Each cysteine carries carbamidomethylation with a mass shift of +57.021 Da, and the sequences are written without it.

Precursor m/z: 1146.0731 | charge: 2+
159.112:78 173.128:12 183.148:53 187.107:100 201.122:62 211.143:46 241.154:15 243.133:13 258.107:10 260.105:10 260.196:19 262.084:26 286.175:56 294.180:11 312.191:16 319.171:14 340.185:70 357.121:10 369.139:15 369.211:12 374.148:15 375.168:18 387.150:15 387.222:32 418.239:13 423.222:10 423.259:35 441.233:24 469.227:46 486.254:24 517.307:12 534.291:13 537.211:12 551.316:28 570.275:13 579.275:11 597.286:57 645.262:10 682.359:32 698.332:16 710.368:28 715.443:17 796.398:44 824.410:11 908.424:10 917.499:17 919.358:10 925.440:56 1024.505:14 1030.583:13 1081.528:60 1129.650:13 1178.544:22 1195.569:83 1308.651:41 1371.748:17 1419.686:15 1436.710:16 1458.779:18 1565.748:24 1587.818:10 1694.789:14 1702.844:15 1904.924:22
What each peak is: 319.17 -> y3+ | 418.24 -> y4+ | 517.31 -> y5+ | 715.44 -> y7+ | 917.50 -> y9+ | 1030.58 -> y10+ | 1129.65 -> y11+ | 1371.75 -> y14+ | 1458.78 -> y15+ | 1587.82 -> y16+ | 1702.84 -> y17+ | 262.08 -> b2+ | 375.17 -> b3+
Rank 1: M(ox)NITLDESGGQVLSDVVVVGSR (90%)
Theoretical neutral mass: 2290.1475 Da
Error: -6.9 ppm
Bonds covered: 13 of 21
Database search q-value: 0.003
Probable second peptide in the scan: SVVTPLEEQINGVENMQYIK/2 at m/z 1146.08, with 187.11 -> b2+ | 260.20 -> y2+ | 286.18 -> b3+ | 387.22 -> b4+ | 423.26 -> y3+ | 551.32 -> y4+ | 682.36 -> y5+ | 796.40 -> y6+ | 925.44 -> y7+ | 1024.51 -> y8+ | 1081.53 -> y9+ | 1195.57 -> y10+ | 1308.65 -> y11+ | 1436.71 -> y12+ | 1565.75 -> y13+ | 1694.79 -> y14+ | 1904.92 -> y16+

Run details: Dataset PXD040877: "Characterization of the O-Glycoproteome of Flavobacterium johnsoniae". Sample source (organism): Flavobacterium johnsoniae UW101. Experimental condition: strain: UW101; material: soluble fraction; extract: SDS-PAGE gel bands, trypsin digest. The enzyme used for digestion was trypsin. Instrument | Orbitrap Fusion Lumos.